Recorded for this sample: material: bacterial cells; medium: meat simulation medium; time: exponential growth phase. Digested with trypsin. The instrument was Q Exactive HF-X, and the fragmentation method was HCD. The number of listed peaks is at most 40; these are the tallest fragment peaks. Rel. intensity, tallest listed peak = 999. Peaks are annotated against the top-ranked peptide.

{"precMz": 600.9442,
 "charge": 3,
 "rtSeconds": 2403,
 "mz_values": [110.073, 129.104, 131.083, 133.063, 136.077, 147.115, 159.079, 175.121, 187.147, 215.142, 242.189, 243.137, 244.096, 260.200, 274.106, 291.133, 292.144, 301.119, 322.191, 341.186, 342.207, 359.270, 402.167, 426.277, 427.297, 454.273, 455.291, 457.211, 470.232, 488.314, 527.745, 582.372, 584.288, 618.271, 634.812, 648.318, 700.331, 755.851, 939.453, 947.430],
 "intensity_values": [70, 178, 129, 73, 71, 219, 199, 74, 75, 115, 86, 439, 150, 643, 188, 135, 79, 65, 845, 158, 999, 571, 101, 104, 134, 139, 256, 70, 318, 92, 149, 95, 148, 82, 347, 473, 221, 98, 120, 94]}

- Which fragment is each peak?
  175.121 y1+, 322.191 y2+, 648.318 y6+, 939.453 y9+, 470.232 y9++, 527.745 y10++, 584.288 y11++, 634.812 y12++, 700.331 y13++, 159.079 b2+, 274.106 b3+, 402.167 b4+, 755.851 y14-NH3++, 131.083 a2+, 187.147 internal TL-CO, 215.142 internal TL, 244.096 internal DQ, 292.144 internal GPH, 301.119 internal GDQ, 110.073 imm H

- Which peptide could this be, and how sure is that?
  TGDQMTLDGPHPGGDFR - almost certain

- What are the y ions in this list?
  y1, y2, y6, y9, y10, y11, y12 and y13.

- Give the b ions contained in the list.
  b2, b3 and b4.